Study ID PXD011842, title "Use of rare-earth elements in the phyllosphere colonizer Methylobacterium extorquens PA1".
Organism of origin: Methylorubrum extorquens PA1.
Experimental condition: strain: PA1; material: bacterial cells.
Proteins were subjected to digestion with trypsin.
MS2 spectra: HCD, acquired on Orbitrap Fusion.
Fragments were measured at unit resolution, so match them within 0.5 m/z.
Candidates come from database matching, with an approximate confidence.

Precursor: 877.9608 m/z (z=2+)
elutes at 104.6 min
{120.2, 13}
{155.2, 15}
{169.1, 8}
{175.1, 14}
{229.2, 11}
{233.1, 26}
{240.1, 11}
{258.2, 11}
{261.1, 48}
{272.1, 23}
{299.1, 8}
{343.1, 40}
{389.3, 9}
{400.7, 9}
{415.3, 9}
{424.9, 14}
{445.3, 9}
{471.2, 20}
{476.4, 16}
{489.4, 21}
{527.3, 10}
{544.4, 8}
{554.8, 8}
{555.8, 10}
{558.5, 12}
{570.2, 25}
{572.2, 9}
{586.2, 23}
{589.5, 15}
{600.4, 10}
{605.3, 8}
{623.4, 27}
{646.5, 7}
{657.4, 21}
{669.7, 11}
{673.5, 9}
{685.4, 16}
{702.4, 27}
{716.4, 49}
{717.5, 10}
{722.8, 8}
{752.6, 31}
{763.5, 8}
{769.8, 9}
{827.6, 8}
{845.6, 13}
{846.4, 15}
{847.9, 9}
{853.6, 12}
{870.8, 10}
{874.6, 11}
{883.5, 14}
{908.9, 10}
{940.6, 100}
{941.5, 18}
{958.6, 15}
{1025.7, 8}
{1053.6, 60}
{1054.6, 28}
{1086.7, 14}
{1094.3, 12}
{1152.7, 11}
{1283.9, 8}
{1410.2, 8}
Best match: IFLDNVLGMEFSTIR [very strong]
Modifications: none | Molecular formula: C80H127N19O23S | Monoisotopic mass: 1753.9073 Da | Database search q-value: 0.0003 | Measured neutral mass: 1753.907 Da | Order not shown by the fragments: I1-F2, L3-D4, T13-I14
Matched peaks: immonium F 120.2 | y1 175.1 | a2 233.1 | b2 261.1 | y3 389.3 | y4 476.4 | b4 489.4 | y9 2+ 527.3 | y5 623.4 | b6-NH3 685.4 | b6 702.4 | y6 752.6 | y7 883.5 | y8 940.6 | y8 isotope 941.5 | y9 1053.6 | y9 isotope 1054.6 | y10 1152.7